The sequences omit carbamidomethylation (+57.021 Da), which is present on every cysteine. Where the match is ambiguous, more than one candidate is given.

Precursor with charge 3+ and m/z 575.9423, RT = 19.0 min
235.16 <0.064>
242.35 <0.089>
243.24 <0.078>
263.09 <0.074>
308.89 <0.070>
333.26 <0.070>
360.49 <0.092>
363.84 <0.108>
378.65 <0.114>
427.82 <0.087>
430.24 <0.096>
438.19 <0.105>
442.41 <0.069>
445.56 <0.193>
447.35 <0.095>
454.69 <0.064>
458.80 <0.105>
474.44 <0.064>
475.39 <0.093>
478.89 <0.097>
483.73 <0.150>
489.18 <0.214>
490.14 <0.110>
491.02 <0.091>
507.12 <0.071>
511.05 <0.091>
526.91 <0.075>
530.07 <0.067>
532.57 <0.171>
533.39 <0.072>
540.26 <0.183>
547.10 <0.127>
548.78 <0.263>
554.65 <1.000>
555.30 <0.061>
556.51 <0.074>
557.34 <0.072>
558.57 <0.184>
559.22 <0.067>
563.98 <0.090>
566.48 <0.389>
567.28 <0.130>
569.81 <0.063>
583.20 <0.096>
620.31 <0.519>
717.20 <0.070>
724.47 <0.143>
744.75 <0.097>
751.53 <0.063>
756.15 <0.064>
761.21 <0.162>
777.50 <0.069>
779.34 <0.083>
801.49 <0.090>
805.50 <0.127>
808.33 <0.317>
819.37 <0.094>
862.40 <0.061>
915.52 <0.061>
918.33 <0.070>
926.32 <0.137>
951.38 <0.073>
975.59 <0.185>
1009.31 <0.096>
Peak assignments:
m/z 489.18: y4
m/z 620.31: y5 +M
m/z 751.53: y6 +M
m/z 808.33: y7 +G
m/z 819.37: b7
m/z 918.33: b8 +V
m/z 975.59: b9 +G
Putative peptide: ELRDM(ox)TGVGMMDAKR
Match confidence: secure
Modified residues: oxidation on M5 | Formula: C68H120N22O24S3 | Monoisotopic mass: 1724.8008 Da | Backbone bonds with an ion: 5 of 14 | Neutral mass: 1724.805 Da | Order not shown by the fragments: E1-G7, D12-R15

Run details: The sample comes from Trichococcus patagoniensis. Recorded for this sample: strain: DSM 18806T; material: cells; treatment: growth at 30 °C; extract: French press lysate, in-gel tryptic digest; fraction: gel slice c. Protein cleavage by trypsin. The instrument in this experiment was LTQ Orbitrap; ions were fragmented by CID. Fragment tolerance: 0.5 m/z.